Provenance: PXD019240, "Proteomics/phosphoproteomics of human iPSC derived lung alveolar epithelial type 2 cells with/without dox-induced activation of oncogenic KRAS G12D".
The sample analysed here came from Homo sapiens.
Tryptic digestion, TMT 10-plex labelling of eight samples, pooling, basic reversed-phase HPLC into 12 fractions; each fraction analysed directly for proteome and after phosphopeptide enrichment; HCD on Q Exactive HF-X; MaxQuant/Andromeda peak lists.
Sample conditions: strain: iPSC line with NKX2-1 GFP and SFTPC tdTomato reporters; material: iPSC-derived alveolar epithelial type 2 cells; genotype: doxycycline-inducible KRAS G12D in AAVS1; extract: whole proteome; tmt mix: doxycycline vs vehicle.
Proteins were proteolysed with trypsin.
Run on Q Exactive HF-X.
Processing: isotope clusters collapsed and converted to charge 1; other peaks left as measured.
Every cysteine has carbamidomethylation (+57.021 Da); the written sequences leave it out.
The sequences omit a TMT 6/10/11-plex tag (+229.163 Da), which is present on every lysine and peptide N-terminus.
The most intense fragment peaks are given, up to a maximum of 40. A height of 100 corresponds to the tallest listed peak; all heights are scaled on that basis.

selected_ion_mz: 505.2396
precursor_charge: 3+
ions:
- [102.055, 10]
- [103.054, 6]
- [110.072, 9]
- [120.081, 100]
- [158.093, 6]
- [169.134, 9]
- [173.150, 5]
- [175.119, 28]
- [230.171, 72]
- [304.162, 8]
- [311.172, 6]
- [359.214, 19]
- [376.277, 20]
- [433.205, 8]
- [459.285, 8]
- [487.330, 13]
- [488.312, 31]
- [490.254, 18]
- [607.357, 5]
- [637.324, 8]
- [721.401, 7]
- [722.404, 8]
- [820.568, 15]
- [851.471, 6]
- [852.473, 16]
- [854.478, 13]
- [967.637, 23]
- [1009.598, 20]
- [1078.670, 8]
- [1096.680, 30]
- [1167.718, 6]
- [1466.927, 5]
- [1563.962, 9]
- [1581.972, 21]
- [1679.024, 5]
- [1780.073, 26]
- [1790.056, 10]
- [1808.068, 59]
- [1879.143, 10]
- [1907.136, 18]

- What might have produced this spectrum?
  EMFEDTVEER
Assignment confidence: firm, 99%
Could also be: none close

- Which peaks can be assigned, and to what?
  120.081 is immonium F; 230.171 is tag ion; 175.119 is y1; 359.214 is b1; 490.254 is b2; 102.055 is immonium E; 433.205 is y3; 304.162 is y2; 637.324 is b3; 158.093 is y1-NH3

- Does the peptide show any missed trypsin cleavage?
  No, none.

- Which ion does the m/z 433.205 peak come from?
  m/z: 433.205 | Ion: y3 | Description: the last 3 residues (EER), charge 1+

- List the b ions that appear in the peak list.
  b1, b2 and b3.